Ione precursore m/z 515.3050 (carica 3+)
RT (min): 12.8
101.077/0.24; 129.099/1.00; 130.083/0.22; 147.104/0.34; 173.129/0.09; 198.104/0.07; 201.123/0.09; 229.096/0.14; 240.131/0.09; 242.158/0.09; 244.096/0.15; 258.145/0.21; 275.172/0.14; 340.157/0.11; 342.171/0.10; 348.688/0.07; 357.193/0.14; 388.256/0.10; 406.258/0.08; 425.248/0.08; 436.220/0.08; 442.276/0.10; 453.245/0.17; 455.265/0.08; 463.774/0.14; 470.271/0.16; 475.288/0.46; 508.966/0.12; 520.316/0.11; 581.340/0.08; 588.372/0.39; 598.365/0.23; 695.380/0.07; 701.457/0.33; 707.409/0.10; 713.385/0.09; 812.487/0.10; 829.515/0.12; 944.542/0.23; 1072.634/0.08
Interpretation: KNNLKDQLISLQK via the M+2 peak 99%
Mods: none
Monoisotopic mass: 1540.8937 Da
Explained intensity: 58%
Neutral mass: 1542.893 Da (M+2 peak)
Fragment matches: IS-CO internal = 173.129, IS internal = 201.123, y2-NH3+ = 258.145, y2+ = 275.172, b3-NH3+ = 340.157, b6-NH3++ = 348.688, b3+ = 357.193, y3+ = 388.256, y7-H2O++ = 406.258, a4+ = 442.276, b4-NH3+ = 453.245, y8-H2O++ = 463.774, b4+ = 470.271, y4+ = 475.288, precursor-NH3+++ = 508.966, b5-NH3+ = 581.340, y5+ = 588.372, b5+ = 598.365, b6-H2O+ = 695.380, y6+ = 701.457, y12++ = 707.409, y7-NH3+ = 812.487, y7+ = 829.515, y8+ = 944.542, y9+ = 1072.634

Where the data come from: The specimen is from Lacticaseibacillus casei BL23. The sample: strain: BL23; genome: NC_010999; material: membrane vesicles from culture supernatant; medium: MRS; time: 24 h growth; extract: vesicles by ultracentrifugation only; fraction: intense gel band 1. Proteins were proteolysed with trypsin. Instrument for these spectra: Orbitrap Exploris 480.